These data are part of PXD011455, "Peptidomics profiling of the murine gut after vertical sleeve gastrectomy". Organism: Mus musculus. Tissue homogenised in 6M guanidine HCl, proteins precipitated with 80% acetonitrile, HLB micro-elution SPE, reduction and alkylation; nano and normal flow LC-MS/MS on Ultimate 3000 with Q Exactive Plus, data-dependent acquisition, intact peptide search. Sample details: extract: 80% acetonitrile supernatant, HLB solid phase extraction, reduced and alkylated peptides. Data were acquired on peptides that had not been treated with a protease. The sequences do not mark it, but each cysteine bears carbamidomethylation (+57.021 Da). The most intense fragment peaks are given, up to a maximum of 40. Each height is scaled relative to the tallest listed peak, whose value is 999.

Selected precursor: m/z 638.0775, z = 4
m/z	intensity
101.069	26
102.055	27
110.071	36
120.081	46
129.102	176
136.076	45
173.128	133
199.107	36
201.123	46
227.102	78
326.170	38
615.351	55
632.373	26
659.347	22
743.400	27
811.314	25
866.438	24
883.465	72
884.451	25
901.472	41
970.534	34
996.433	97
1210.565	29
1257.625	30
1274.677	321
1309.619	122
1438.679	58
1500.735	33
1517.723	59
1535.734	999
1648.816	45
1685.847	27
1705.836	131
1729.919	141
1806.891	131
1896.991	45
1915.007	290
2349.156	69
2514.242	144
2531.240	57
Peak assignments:
y7	811.314
y9	996.433
y11	1210.565
y12	1309.619
y13	1438.679
y14	1535.734
y15	1648.816
y16	1705.836
y17	1806.891
y22	2349.156
b2	201.123
b6	615.351
b7	743.400
b9	901.472
y1-H2O	129.102
y14-H2O	1517.723
b9-H2O	883.465
b9-NH3	884.451
a2	173.128
internal PE-CO	199.107
internal PE	227.102
internal PEV	326.170
immonium Q	101.069
immonium E	102.055
Possible sequences:
- SIKTNAQTGLPEVTIGKCSSNTDK (prob. 0.90)
PTMs: only the fixed ones | Elemental formula: C105H181N31O40S | Calculated monoisotopic mass: 2548.2803 Da | Explained intensity: 66% | Cleavages seen: 11 of 23 | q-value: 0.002 | Source protein: BPI fold-containing family A member 2 (Bpifa2, P07743) | Taxon: Mus musculus | Measured neutral mass: 2548.281 Da